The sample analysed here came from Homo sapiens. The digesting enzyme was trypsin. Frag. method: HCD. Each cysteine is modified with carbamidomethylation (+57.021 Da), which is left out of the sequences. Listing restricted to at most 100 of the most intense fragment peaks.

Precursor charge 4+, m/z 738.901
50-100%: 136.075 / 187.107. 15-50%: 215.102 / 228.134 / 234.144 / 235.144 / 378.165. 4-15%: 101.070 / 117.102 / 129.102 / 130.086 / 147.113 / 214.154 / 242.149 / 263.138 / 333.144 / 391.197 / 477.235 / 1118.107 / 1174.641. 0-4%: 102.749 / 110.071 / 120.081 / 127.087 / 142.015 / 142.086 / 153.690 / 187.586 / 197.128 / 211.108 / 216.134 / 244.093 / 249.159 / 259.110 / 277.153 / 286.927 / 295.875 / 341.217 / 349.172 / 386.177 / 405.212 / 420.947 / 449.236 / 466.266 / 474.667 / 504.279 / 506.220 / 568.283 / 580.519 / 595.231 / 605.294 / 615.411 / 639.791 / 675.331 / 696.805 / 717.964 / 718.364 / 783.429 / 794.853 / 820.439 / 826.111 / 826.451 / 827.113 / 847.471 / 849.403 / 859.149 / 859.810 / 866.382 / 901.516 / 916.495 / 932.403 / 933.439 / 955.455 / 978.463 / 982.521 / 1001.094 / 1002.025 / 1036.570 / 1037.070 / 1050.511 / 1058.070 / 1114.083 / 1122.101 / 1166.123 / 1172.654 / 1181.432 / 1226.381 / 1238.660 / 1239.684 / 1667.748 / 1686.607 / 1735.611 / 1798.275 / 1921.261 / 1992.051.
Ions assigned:
101.070  Q immonium
110.071  H immonium
129.102  y_1-H2O
130.086  y_1-NH3
136.075  Y immonium
147.113  y_1
187.107  a_2
214.154  int(QL-CO)
215.102  b_2
216.134  y_2-H2O
228.134  int(VQ)
234.144  y_2
235.144  int(VY-CO)
242.149  int(QL)
249.159  int(LY-CO)
263.138  int(VY)
277.153  int(LY)
341.217  int(VQL)
349.172  y_3
378.165  b_3
391.197  int(YVQ)
405.212  int(QLY)
449.236  a_4
477.235  b_4
504.279  int(YVQL)
605.294  b_5
675.331  y_7
718.364  b_6
783.429  y_21(3+)
826.111  y_22(3+)
826.451  y_22(3+)+i
847.471  y_16(2+)
859.149  y_23(3+)
982.521  y_10
1036.570  y_19(2+)
1037.070  y_19(2+)+i
1118.107  y_20(2+)
1166.123  y_21-NH3(2+)
1174.641  y_21(2+)
1238.660  y_22(2+)
Peptide: DVYVQLYLQHLTARNRPPLPAGTN[Deamidated]SK
Estimated confidence: 90%
Mods: deamidation on N24
Monoisotopic mass: 2951.5617 Da
Backbone bonds with an ion: 12 of 25
Neutral mass: 2951.575 Da
Residues whose order the peaks leave open: D1-V2, L8-H10, L11-R16, P17-L19, P20-T23